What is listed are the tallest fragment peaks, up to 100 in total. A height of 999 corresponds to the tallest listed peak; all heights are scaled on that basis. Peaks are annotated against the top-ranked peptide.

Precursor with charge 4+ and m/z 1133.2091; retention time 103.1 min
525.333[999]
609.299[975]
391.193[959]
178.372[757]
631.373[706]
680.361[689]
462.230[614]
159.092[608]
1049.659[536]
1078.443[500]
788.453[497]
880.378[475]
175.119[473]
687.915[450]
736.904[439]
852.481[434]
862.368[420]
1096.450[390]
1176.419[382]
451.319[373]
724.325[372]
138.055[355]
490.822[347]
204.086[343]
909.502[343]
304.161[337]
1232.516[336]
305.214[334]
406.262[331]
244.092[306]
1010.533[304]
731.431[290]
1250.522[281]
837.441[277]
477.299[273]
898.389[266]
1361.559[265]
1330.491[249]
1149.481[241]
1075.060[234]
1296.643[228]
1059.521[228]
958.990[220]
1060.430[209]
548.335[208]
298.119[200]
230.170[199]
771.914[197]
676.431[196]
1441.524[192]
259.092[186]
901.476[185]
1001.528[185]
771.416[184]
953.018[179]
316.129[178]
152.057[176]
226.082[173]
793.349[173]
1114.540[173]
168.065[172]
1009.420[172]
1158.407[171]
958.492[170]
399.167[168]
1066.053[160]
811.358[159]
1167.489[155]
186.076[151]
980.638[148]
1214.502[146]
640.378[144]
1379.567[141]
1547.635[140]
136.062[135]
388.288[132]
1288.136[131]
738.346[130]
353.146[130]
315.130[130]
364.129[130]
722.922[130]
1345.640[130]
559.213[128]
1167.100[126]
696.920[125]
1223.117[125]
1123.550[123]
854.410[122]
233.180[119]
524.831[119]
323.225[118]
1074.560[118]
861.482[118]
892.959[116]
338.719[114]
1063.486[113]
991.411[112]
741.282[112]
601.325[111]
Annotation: 525.333 b5-H3PO4++, 609.299 y5, 391.193 y3, 631.373 b7-H3PO4++, 680.361 b7++, 462.230 y4, 159.092 immonium W, 1049.659 b5-H3PO4, 788.453 b10-H3PO4++, 880.378 y8-H3PO4, 175.119 y1, 687.915 b8-H3PO4++, 736.904 b8++, 852.481 b11-H3PO4++, 1176.419 y10-H3PO4, 724.325 y6, 490.822 b4++, 909.502 b12-H3PO4++, 304.161 y2, 305.214 tag ion, 406.262 b1, 244.092 internal DQ, 1010.533 b14-H3PO4++, 731.431 b9-H3PO4++, 837.441 b10++, 477.299 b2, 1075.060 b15-H3PO4++ isotope, 1059.521 b14++, 958.990 b12++ isotope, 548.335 b3, 298.119 internal EW-H2O, 771.914 b9-NH3++, 259.092 internal EE, 901.476 b11++, 771.416 b9-H2O++, 953.018 b13-H3PO4++, 316.129 internal EW, 793.349 y7-H2O, 1114.540 b15-H2O++, 1009.420 y9-H3PO4, 958.492 b12++, 811.358 y7, 980.638 b4, 315.130 internal DQA, 559.213 internal NEEW, 1167.100 b17-H3PO4++, 1123.550 b15++, 1074.560 b15-H3PO4++, 892.959 b11-NH3++
Peptide call: [TMTpro]-TAAK[TMTpro]S[Phospho]PDLSNQNSDQANEEWET[Phospho]AS[Phospho]ES[Phospho]SDFASER
Chance of being right: 50%
Lower-ranked matches: [TMTpro]-TAAK[TMTpro]S[Phospho]PDLSNQNSDQANEEWET[Phospho]AS[Phospho]ESS[Phospho]DFASER (50%)
Localization is not certain.
Source protein: Protein PRRC2A (Prrc2a, Q7TSC1) | Protein positions: 1298-1330 | Measured neutral mass: 4528.807 Da

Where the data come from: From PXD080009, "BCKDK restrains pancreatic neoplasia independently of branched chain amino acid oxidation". The sample under study is from Mus musculus. Conditions of this sample: material: pancreas tissue; extract: phosphopeptide enrichment (Fe-NTA). Enzyme: trypsin. Measured on Orbitrap Fusion Lumos (HCD).